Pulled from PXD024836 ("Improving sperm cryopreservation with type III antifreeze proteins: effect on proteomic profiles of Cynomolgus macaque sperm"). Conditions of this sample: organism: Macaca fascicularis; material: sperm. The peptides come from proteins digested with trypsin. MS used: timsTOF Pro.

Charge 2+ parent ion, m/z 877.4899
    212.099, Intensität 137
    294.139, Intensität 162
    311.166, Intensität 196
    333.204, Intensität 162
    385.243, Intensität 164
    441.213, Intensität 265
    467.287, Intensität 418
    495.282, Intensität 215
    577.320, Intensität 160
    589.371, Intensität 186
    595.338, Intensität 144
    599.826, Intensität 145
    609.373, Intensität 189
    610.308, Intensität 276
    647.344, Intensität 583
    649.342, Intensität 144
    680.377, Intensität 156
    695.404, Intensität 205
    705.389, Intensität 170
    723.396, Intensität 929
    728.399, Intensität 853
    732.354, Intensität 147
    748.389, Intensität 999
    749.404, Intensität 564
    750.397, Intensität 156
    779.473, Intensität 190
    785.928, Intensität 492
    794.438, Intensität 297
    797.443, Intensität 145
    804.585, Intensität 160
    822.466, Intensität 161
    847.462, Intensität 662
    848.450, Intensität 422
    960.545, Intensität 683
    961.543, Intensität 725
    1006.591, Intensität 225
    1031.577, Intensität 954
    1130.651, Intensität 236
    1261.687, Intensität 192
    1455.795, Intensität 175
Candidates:
1) ALNPVEVALVTWQSVK (very likely)
PTMs: none
Formula: C81H132N20O23
Calculated monoisotopic mass: 1752.9774 Da
Error: -6.9 ppm
Bond coverage: 8 of 15
Neutral mass: 1752.965 Da
Fragment matches:
385.243,int. ALVT
495.282,b_5
647.344,y_5
695.404,a_7
705.389,b_7-H2O
723.396,b_7
728.399,y_13^2+
748.389,y_6
794.438,b_8
847.462,y_7
960.545,y_8
961.543,y_8 isotope
1006.591,b_10
1031.577,y_9
1130.651,y_10
1455.795,y_13